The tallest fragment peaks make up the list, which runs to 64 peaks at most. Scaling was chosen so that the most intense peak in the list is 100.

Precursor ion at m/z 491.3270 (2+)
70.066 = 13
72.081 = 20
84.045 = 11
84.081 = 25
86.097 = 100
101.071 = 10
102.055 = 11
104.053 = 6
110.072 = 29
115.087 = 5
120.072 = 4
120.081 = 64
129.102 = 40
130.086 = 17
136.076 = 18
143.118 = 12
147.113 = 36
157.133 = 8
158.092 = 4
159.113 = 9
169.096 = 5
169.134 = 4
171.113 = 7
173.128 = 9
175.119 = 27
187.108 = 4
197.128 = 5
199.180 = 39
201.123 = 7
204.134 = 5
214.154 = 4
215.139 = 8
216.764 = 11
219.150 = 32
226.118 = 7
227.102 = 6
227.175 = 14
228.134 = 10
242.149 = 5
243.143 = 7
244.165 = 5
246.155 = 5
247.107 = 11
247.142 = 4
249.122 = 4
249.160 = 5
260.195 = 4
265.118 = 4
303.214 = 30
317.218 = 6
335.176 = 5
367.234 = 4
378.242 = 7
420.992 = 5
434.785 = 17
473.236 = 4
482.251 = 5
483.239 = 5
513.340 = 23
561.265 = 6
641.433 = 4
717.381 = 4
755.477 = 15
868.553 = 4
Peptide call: ILNKPVGLK 0.99
Intensity explained: 46%
Backbone bonds with an ion: 7 of 8
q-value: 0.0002
Protein's organism: Mus musculus
Neutral mass: 980.639 Da
Ions assigned:
- 70.066: immonium P
- 72.081: immonium V
- 84.081: immonium K-NH3
- 86.097: immonium L/I
- 129.102: y1-H2O
- 130.086: y1-NH3
- 147.113: y1
- 199.180: a2
- 227.175: b2
- 260.195: y2
- 317.218: y3
- 367.234: internal PVGL
- 378.242: y7²⁺
- 434.785: y8²⁺
- 513.340: y5
- 641.433: y6
- 755.477: y7
- 868.553: y8

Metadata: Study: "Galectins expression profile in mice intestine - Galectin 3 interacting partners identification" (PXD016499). The origin of the sample is Mus musculus. The sample: strain: C57BL/6; material: jejunum enterocytes. The protease here was trypsin. The fragmentation method was HCD.